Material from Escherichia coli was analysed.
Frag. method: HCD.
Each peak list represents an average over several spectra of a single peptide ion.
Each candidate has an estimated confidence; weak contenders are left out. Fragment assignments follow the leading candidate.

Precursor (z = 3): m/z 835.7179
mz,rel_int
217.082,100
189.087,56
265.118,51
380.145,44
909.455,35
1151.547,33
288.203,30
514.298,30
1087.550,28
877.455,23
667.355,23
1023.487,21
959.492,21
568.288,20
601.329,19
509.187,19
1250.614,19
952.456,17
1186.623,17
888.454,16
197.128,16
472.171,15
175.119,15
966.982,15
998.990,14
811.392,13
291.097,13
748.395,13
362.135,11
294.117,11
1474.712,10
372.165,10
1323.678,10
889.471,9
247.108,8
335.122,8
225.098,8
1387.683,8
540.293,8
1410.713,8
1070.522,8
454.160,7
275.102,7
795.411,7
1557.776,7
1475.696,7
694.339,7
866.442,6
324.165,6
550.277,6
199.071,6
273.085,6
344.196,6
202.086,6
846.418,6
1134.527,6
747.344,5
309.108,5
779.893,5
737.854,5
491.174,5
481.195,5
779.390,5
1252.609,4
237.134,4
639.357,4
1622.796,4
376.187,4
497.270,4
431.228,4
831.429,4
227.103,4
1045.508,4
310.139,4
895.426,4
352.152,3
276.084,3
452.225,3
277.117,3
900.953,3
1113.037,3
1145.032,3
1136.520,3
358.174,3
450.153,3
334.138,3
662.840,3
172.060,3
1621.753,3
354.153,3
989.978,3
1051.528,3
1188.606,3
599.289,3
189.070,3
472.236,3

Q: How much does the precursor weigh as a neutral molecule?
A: Taking the proton mass 1.00728 off the m/z and then multiplying by 3 gives 2504.132 Da.

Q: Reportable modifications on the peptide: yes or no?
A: Yep: oxidation on Y5 and oxidation on G14.

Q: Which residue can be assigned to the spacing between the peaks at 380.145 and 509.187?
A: The residue mass of glutamate (E) is 129.043, which matches the gap of 129.042.

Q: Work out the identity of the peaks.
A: 175.119 is y1, 288.203 is y2, 514.298 is y4, 601.329 is y5, 748.395 is y6, 952.456 is y8, 1023.487 is y9, 1151.547 is y10, 1250.614 is y11, 1387.683 is y12, 694.339 is y12^2, 1474.712 is y13, 737.854 is y13^2, 811.392 is y14^2, 909.455 is y16^2, 998.990 is y17^2, 1145.032 is y19^2, 217.082 is b2, 380.145 is b3, 509.187 is b4, 497.270 is y4-NH3, 1134.527 is y10-NH3, 989.978 is y17-H2O^2, 1136.520 is y19-NH3^2, 199.071 is b2-H2O, 362.135 is b3-H2O, 491.174 is b4-H2O, 189.087 is a2, 352.152 is a3, 481.195 is a4, 197.128 is internal PV, 225.098 is internal SH, 227.103 is internal PE, 237.134 is internal HV, 277.117 is internal Y(ox)P, 291.097 is internal EY(ox)-H2O, 309.108 is internal EY(ox), 324.165 is internal SHV, 344.196 is internal PVF, 354.153 is internal FSH-H2O, 372.165 is internal FSH, 376.187 is internal Y(ox)PV, 431.228 is internal PVFS, 452.225 is internal SHVQ, 454.160 is internal YEY(ox)-H2O, 472.171 is internal YEY(ox), 568.288 is internal PVFSH, 667.355 is internal PVFSHV, 1475.696 is y13+i

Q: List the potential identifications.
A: SEYEY(ox)PVFSHVQAG(ox)MFSPELR (99%)

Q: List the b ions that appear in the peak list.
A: b2, b3 and b4.